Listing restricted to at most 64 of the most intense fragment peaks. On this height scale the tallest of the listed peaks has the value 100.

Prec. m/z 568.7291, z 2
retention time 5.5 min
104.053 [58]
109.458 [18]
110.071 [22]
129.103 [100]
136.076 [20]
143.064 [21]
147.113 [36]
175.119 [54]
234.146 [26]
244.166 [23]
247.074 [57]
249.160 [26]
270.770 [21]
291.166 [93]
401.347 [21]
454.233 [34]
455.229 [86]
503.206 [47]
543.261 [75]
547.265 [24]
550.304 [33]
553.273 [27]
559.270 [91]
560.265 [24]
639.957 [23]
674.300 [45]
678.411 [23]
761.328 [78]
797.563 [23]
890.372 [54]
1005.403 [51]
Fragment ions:
m/z 104.053: imm. M
m/z 110.071: imm. H
m/z 175.119: y1
m/z 247.074: b2
m/z 503.206: y9^2+
m/z 543.261: y5
m/z 674.300: y6
m/z 761.328: y7
m/z 890.372: y8
m/z 1005.403: y9
Candidate sequences:
1. MDESMGHSSR (99%)
Mods: none; Elemental formula: C42H69N15O18S2; Monoisotopic mass: 1135.4386 Da; Matched intensity: 40%; Bond coverage: 6 of 9; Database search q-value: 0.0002; Source protein: DUF4264 domain-containing protein (DEACI_1937, A0A8S0VWV7); Position in protein: 1-10; Species: Acididesulfobacillus acetoxydans; Precursor neutral mass: 1135.444 Da; Order not shown by the fragments: G6-S9

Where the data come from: Sample source (organism): Acididesulfobacillus acetoxydans. The sample: strain: DSM 29876; material: cells; medium: anoxic basal medium with glycerol and yeast extract; time: mid-exponential phase; treatment: nitrate as electron acceptor (20 mM nitrate). Proteolysis: trypsin. The mass spectrometer used was Orbitrap Exploris 480, with HCD as the fragmentation method.